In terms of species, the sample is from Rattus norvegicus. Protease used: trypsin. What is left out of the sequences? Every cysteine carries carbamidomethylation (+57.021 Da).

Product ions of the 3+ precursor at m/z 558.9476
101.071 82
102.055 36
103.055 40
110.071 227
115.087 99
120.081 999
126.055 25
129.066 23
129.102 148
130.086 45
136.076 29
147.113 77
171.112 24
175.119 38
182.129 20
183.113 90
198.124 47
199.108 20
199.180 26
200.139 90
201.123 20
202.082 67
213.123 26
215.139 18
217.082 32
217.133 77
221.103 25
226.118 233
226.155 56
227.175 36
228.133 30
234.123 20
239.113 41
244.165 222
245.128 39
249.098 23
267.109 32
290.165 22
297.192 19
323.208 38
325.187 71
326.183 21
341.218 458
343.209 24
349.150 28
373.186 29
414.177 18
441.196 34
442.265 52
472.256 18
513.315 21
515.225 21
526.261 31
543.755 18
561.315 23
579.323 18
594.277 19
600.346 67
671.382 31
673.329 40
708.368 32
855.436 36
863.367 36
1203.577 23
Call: FPQVSNFFEHTPPK
Probability correct: 0.99
Other possibilities: none in contention
Molecular formula: C80H111N19O21
Precursor mass error: +0.5 ppm
Matched intensity: 82%
Bond coverage: 11 of 13
Peak annotations: 101.07 Q immonium; 102.06 E immonium; 110.07 H immonium; 120.08 F immonium; 129.10 y1-H2O; 130.09 y1-NH3; 147.11 y1; 171.11 y3^2; 198.12 int PQ-CO; 199.11 int TP; 200.14 int QV-CO; 202.08 int SN; 213.12 y4-NH3^2; 217.13 a2; 221.10 int HT-H2O; 226.12 int PQ; 226.16 y2-H2O; 228.13 int QV; 239.11 int HT; 244.17 y2; 245.13 b2; 249.10 int EH-H2O; 267.11 int EH; 290.17 y5^2; 323.21 y3-H2O; 325.19 int PQV; 341.22 y3; 349.15 int SNF; 373.19 b3; 414.18 int FEH; 442.27 y4; 472.26 b4; 515.23 int FEHT; 526.26 int PQVSN; 561.32 y5-H2O; 579.32 y5; 673.33 b6; 708.37 y6; 855.44 y7; 1203.58 y10